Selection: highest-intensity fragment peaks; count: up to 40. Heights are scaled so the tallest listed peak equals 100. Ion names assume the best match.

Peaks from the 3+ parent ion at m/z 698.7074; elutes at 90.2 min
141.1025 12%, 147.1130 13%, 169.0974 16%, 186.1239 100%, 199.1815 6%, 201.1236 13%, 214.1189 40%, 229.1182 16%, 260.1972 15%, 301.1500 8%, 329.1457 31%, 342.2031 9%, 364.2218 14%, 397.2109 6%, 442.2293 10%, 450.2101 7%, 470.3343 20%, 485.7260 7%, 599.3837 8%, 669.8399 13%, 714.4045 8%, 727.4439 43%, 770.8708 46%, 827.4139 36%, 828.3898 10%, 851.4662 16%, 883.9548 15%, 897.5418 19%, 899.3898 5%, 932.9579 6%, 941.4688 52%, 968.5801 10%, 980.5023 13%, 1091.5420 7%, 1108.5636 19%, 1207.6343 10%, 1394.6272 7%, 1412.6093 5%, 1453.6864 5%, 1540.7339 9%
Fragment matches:
y9	897.5418
y7 2+	364.2218
y1	147.1130
y2-NH3	201.1236
y10	968.5801
Top hit: GVPESLASGEGAAAGLPALDLAK 0.60 / anything else 0.40
Precursor neutral mass: 2093.100 Da
Looks chimeric with: NVDLLSDMVQEHDEPILK [z=3] - b2 214.1189, y2 260.1972, b3 329.1457, b4 442.2293, y4 470.3343, y6 714.4045, y7 851.4662, y8 980.5023, y9 1108.5636, y10 1207.6343, y13 1540.7339

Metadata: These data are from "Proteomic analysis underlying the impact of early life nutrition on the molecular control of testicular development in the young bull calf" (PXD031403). Derived from Bos taurus. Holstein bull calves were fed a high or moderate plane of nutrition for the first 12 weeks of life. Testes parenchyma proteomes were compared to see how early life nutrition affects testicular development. Testis tissue homogenized, digested with PreOmics iST kit; label-free DDA on Q Exactive HF-X with M-Class UPLC, C18 column, 85 min gradient. Recorded for this sample: material: testes parenchyma. The proteins underwent trypsin digestion. Spectra were acquired by HCD fragmentation.